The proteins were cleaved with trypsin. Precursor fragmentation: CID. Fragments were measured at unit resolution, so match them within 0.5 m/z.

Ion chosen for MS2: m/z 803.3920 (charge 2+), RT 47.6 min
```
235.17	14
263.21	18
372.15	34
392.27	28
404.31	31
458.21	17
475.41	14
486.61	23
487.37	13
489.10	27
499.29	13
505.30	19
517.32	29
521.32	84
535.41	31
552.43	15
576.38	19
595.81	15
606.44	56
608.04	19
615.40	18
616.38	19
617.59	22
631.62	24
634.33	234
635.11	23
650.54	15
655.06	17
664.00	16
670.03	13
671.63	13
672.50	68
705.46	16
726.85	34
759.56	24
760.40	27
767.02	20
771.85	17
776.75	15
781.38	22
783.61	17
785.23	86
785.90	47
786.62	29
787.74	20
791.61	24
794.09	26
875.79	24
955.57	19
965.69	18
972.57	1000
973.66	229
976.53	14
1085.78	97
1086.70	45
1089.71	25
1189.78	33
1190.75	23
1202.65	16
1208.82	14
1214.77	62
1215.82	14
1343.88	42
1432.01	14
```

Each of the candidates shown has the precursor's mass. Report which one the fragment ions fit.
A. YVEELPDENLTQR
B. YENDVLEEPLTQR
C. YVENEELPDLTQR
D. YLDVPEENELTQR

A, sequence YVEELPDENLTQR. b and y ions matched: 19 for A, 6 for B, 13 for C and 9 for D.

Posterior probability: 0.99
Matched peaks:
  392.27 b_3
  404.31 y_3
  517.32 y_4
  521.32 b_4
  606.44 a_5
  631.62 y_5
  634.33 b_5
  672.50 y_11 2+
  760.40 y_6
  972.57 y_8
  973.66 y_8 13C
  1085.78 y_9
  1086.70 y_9 13C
  1089.71 b_9
  1214.77 y_10
  1215.82 y_10 13C
  1343.88 y_11